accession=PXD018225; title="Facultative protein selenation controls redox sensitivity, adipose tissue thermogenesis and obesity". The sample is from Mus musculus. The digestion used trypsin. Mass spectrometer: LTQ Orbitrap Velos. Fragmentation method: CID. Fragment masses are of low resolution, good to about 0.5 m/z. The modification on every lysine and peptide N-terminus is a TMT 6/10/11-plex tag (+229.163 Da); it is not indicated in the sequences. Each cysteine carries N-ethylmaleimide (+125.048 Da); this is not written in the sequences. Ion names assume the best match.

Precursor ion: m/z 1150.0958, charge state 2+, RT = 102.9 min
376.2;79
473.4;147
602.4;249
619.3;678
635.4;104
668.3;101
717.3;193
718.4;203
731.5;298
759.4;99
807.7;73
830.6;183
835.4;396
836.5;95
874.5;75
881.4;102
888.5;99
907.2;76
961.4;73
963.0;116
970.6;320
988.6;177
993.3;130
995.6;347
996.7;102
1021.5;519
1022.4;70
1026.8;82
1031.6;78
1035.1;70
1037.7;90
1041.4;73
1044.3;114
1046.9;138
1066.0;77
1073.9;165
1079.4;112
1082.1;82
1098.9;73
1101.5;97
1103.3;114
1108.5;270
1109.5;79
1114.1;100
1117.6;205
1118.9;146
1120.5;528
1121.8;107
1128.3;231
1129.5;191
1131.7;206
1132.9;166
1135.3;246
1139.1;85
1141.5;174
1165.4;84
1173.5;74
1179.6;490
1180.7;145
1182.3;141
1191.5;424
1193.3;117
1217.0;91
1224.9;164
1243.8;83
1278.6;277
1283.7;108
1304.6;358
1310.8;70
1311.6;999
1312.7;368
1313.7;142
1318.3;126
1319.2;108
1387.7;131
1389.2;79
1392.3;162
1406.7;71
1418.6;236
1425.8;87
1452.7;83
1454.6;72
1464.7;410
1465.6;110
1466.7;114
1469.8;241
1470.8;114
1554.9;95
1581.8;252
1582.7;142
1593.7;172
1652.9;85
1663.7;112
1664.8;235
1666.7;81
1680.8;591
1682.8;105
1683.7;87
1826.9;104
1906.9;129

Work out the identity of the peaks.
  619.3 y5
  718.4 y6 +V
  881.4 y7 +Y
  995.6 y8 +N
  1108.5 y9 +L
  1179.6 y10 +A
  1278.6 y11 +V
  1464.7 y12 +W
  1593.7 y13 +E
  1664.8 y14 +A
  1906.9 y16 +NQ
  635.4 b3 +YNQ
  835.4 b5 +AE
  1021.5 b6 +W
  1120.5 b7 +V
  1191.5 b8 +A
  1304.6 b9 +L
  1418.6 b10 +N
  1581.8 b11 +Y
  1680.8 b12 +V
  1173.5 b8-H2O
  836.5 b5 M+1
  996.7 y8 M+1
  1022.4 b6 M+1
  1109.5 y9 M+1
  1180.7 y10 M+1
  1465.6 y12 M+1
  1582.7 b11 M+1

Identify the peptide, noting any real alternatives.
YNQAEWVALNYVPFAER (almost certain)